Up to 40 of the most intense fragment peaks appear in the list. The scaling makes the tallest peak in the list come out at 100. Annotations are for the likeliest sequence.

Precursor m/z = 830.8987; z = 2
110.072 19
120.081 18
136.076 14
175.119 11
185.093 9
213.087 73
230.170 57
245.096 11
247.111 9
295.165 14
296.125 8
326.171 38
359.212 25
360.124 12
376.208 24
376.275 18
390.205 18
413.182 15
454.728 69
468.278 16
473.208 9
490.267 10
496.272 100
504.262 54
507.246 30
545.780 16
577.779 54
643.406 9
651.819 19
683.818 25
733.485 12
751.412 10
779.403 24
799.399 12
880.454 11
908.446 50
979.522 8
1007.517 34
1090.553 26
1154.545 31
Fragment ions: immonium H = 110.07 | immonium Y = 136.08 | internal PD-CO = 185.09 | internal PD = 213.09 | whole tag = 230.17 | internal M[Oxidation]P = 245.10 | internal VM[Oxidation] = 247.11 | y2 = 295.17 | internal PDL = 326.17 | b1 = 359.21 | internal M[Oxidation]PD = 360.12 | internal PWE = 413.18 | b5 2+ = 454.73 | a2 = 468.28 | internal EVM[Oxidation]P = 473.21 | b2 = 496.27 | b6 2+ = 504.26 | y4 = 507.25 | b7 2+ = 577.78 | b9 2+ = 683.82 | a4 = 751.41 | b4 = 779.40 | a5 = 880.45 | b5 = 908.45 | a6 = 979.52 | b6 = 1007.52 | b7-CH4SO = 1090.55 | b7 = 1154.55
Interpretation: [TMT6plex]-EHPWEVM[Oxidation]PDLY
Estimated probability: 99%
Close rivals: none
Formula: C74[13C]4H110N15[15N]O22S | Mass error: +1.4 ppm | Bonds covered: 7 of 10 | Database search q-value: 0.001 | Species: Mus musculus | Measured neutral mass: 1659.783 Da | Peptide ends: one end was not made by the enzyme | Order taken from the database: P3-W4, P8-D9, L10-Y11

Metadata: The sample derives from Mus musculus. Sample details: material: bone marrow myeloid progenitor cells (Lineage- Sca1- Kit+); genotypes mixed: control (Elp3 floxed) and Elp3-deficient (Elp3 floxed vav-iCre), 3 each. Protein cleavage by trypsin. Acquisition instrument: Q Exactive.